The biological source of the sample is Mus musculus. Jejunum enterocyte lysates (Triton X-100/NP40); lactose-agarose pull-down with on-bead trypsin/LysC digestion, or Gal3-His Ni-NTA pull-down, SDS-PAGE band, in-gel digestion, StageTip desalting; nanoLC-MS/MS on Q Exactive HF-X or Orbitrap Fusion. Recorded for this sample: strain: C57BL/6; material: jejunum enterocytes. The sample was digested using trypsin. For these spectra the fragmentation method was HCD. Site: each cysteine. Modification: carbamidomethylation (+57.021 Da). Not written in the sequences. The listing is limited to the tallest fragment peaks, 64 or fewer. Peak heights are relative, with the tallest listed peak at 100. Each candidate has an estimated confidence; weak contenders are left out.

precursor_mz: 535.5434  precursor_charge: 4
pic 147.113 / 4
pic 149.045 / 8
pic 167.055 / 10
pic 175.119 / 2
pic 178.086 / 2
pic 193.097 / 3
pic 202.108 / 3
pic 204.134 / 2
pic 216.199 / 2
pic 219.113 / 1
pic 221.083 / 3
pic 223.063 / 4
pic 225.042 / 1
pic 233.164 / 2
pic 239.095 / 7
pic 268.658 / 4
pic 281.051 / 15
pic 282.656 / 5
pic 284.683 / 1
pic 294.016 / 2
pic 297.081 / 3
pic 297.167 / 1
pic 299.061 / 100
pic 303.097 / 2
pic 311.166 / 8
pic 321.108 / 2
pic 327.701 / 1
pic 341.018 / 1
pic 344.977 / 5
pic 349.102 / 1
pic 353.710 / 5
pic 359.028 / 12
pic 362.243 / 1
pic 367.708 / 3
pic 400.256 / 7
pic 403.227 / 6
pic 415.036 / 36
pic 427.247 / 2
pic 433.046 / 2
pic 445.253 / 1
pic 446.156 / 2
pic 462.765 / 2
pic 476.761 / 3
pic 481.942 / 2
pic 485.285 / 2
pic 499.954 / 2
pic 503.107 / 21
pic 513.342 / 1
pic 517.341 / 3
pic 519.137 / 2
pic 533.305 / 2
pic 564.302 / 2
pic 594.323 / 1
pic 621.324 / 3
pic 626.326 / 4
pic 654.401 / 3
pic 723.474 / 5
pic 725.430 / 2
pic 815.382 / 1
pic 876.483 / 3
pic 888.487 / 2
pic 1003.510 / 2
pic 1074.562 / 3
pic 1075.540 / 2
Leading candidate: [Delta:H(2)C(2)]-RFPHGIAFLADYAHSLGLK (85%); alternatively something else (15%)
PTMs: an acetaldehyde adduct on the N-terminus | Monoisotopic mass: 2138.1425 Da | Intensity explained: 16% | Protein match: Alpha-N-acetylgalactosaminidase (Naga, Q9QWR8) | Residues: 97-115 | Organism: Mus musculus | Precursor neutral mass: 2138.144 Da
Fragment matches:
| m/z | ion |
|---|---|
| 147.113 | y1 |
| 517.341 | y5 |
| 654.401 | y6 |
| 327.701 | y6^2+ |
| 725.430 | y7 |
| 888.487 | y8 |
| 1003.510 | y9 |
| 1074.562 | y10 |
| 594.323 | y11^2+ |
| 427.247 | b3 |
| 564.302 | b4 |
| 282.656 | b4^2+ |
| 621.324 | b5 |
| 311.166 | b5^2+ |
| 367.708 | b6^2+ |
| 403.227 | b7^2+ |
| 476.761 | b8^2+ |
| 533.305 | b9^2+ |
| 626.326 | b11^2+ |